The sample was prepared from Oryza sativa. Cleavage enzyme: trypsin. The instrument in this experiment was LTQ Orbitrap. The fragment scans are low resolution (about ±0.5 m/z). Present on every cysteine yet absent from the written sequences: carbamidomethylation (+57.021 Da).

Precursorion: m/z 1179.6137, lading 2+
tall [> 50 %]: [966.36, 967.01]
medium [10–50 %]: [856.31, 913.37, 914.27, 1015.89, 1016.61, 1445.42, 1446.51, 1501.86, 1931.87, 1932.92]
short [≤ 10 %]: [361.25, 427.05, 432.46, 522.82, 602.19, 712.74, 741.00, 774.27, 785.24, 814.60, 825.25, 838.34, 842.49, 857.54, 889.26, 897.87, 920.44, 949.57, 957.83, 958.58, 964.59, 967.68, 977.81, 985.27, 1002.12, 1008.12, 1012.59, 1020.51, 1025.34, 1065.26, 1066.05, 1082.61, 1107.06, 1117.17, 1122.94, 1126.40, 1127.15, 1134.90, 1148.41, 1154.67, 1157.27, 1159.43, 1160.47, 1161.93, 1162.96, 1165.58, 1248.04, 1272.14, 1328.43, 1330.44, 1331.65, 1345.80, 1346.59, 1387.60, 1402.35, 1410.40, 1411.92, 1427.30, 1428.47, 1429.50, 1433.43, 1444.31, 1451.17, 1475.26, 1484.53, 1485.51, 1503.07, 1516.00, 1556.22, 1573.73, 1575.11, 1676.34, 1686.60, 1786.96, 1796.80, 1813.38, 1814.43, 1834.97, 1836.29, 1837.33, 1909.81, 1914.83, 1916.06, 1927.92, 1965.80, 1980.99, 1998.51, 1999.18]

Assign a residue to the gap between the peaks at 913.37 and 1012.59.
Here the gap is 99.22, a match for valine (V) with its residue mass of 99.07.

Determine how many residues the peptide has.
Length: 22 residues.

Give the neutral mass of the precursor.
2357.213 Da, which is the difference m/z − 1.00728 multiplied by 2.

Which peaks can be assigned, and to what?
361.25 y3; 427.05 b4; 856.31 y8; 913.37 y9; 957.83 y18-H2O++ or y18-NH3++; 966.36 y18++; 1012.59 y10; 1015.89 y19++; 1065.26 y20++; 1159.43 y11; 1160.47 y11 isotope; 1330.44 y13; 1346.59 b12; 1428.47 b13-NH3; 1429.50 b13-NH3 isotope; 1445.42 b13; 1446.51 b13 isotope; 1485.51 b14-NH3; 1573.73 y15; 1909.81 b18-NH3; 1914.83 y18-NH3; 1931.87 y18; 1932.92 y18 isotope

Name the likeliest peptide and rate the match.
  DIVVPNFENGNFVGPTLLADVK | 99%

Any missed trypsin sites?
Count: 0.

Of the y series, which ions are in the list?
y3, y8, y9, y10, y11, y13, y15, y18, y19 and y20.